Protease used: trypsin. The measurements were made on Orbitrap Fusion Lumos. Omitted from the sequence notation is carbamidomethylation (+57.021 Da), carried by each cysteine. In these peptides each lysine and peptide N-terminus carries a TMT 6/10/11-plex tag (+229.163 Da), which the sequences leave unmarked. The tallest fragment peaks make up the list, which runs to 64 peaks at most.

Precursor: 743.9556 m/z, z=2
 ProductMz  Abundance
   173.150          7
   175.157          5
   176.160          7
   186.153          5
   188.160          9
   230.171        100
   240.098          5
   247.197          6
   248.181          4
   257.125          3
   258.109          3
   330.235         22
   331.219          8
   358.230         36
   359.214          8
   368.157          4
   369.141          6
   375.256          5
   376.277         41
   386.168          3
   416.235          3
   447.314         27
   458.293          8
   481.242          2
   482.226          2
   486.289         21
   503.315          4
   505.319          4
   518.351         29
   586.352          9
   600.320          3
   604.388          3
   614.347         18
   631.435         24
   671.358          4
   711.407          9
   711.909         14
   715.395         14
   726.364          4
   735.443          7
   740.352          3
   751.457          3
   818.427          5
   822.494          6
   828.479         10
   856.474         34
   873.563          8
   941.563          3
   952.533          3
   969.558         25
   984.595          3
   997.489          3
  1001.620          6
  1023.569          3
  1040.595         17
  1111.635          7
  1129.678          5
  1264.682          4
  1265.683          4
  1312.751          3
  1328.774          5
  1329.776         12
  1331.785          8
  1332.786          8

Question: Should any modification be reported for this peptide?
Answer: Modifications to report: none.

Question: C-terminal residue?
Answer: Lysine, K.

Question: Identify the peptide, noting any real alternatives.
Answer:
  QQQEILAAK | near certain, 99%

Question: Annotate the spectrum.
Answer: intact tag (230.171) | QE-H2O internal (240.098) | QQ internal (257.125) | QE internal (258.109) | a1 (330.235) | b1 (358.230) | QQE-H2O internal (368.157) | y1 (376.277) | QQE internal (386.168) | y2 (447.314) | a2 (458.293) | b2 (486.289) | y3 (518.351) | a3 (586.352) | b3 (614.347) | y4 (631.435) | b4-NH3 (726.364) | precursor-NH3 2+ (735.443) | a5 (828.479) | b5 (856.474) | y6 (873.563) | a6 (941.563) | b6-NH3 (952.533) | b6 (969.558) | y7-NH3 (984.595) | y7 (1001.620) | b7-NH3 (1023.569) | b7 (1040.595) | b8 (1111.635) | y8 (1129.678)

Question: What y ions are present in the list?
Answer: y1, y2, y3, y4, y6, y7 and y8.

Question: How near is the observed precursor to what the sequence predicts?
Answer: Theoretical m/z = 743.9533, thus error = +3.1 ppm.

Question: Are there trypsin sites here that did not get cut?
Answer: No site was missed.